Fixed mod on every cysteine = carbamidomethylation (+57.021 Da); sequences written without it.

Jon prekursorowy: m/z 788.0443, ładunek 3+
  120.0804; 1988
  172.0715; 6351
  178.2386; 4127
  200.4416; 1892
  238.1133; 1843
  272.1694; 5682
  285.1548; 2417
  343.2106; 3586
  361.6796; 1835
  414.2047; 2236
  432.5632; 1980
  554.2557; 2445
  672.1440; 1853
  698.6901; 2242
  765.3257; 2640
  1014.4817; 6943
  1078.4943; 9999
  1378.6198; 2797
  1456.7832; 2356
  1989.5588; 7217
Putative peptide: [Carbamyl]-QLESAVAEISNVSEGEM[Oxidation]SVAPR (tentative)
Identified fragments:
- b_1+, 172.0715
- y_2+, 272.1694
- b_2+, 285.1548
- y_3+, 343.2106
- b_3+, 414.2047
- b_5-H2O+, 554.2557
- y_10-CH4SO+, 1014.4817
- y_10+, 1078.4943
- y_13+, 1378.6198

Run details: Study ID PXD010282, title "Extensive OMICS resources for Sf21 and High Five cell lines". The study's record names Spodoptera frugiperda and Trichoplusia ni. The protein sample was treated with trypsin for digestion. The software merged each recognised isotope cluster into one peak at charge 1.